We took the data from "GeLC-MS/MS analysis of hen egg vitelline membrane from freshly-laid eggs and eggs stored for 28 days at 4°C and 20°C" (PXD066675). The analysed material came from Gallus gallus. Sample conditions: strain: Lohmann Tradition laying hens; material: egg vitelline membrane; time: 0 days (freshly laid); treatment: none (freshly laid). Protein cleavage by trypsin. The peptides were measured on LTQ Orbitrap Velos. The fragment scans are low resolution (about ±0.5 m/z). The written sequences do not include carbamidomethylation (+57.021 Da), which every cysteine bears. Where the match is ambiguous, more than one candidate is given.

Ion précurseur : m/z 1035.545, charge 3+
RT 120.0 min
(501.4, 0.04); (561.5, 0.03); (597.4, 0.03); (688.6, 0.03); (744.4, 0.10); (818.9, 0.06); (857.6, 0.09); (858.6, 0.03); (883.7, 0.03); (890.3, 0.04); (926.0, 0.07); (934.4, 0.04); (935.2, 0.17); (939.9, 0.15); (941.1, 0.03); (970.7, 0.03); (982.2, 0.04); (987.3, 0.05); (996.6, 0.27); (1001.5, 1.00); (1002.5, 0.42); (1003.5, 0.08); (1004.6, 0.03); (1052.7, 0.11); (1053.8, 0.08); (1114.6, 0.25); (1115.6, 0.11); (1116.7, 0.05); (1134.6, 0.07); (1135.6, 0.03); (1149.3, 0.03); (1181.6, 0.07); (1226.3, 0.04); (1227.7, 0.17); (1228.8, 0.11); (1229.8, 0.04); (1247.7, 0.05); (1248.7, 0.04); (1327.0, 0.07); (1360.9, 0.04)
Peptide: M(ox)KILELPYASGDLSMLVLLPDEVSGLER, fairly high, 85% or MKILELPYASGDLSM(ox)LVLLPDEVSGLER, very low, 5%
The fragments leave the site open.
Elemental formula: C138H230N32O44S2
Calculated mass: 3103.6185 Da
Explained intensity: 60%
Bonds covered: 6 of 27
Observed mass: 3103.613 Da
Fragment assignments (best match):
m/z 501.4: y9²⁺
m/z 561.5: y5
m/z 744.4: b6
m/z 890.3: b16²⁺
m/z 939.9: b17²⁺
m/z 1001.5: y9
m/z 1002.5: y9 13C
m/z 1052.7: b19²⁺
m/z 1114.6: y10
m/z 1115.6: y10 13C
m/z 1227.7: y11
m/z 1228.8: y11 13C